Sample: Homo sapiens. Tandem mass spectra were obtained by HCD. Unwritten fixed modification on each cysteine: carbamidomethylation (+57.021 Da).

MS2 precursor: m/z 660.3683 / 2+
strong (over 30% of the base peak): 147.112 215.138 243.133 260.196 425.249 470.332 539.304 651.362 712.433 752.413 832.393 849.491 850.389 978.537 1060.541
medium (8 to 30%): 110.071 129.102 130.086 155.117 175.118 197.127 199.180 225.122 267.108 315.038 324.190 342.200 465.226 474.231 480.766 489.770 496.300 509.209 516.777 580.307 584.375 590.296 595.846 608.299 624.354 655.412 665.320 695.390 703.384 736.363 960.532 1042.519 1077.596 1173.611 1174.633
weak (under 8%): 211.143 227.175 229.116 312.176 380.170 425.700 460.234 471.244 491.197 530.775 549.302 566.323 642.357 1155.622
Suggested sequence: ELVEHGANPLLK
Conf.: confident
Chemical formula: C59H98N16O18 | Share of listed intensity explained: 81% | Observed mass: 1318.722 Da
Peak labels:
ion	m/z
H immonium	110.071
y1-H2O+	129.102
y1-NH3+	130.086
y1+	147.112
int. LL-CO	199.180
int. PL	211.143
a2+	215.138
b2-H2O+	225.122
int. LL	227.175
int. VE	229.116
b2+	243.133
y2+	260.196
int. EH	267.108
b3-H2O+	324.190
b3+	342.200
int. HGAN	380.170
y8++	425.249
b8++	425.700
b9-H2O++	465.226
y4+	470.332
b4+	471.244
b9++	474.231
y9-H2O++	480.766
y9++	489.770
b10++	530.775
y10++	539.304
a5+	580.307
y5+	584.375
b5-H2O+	590.296
y11++	595.846
b5+	608.299
p-H2O++	651.362
y6+	655.412
b6+	665.320
y7+	712.433
b7+	736.363
b8-H2O+	832.393
y8+	849.491
y9-H2O+	960.532
y9+	978.537
b10-H2O+	1042.519
b10+	1060.541
y10+	1077.596
b11-H2O+	1155.622
b11+	1173.611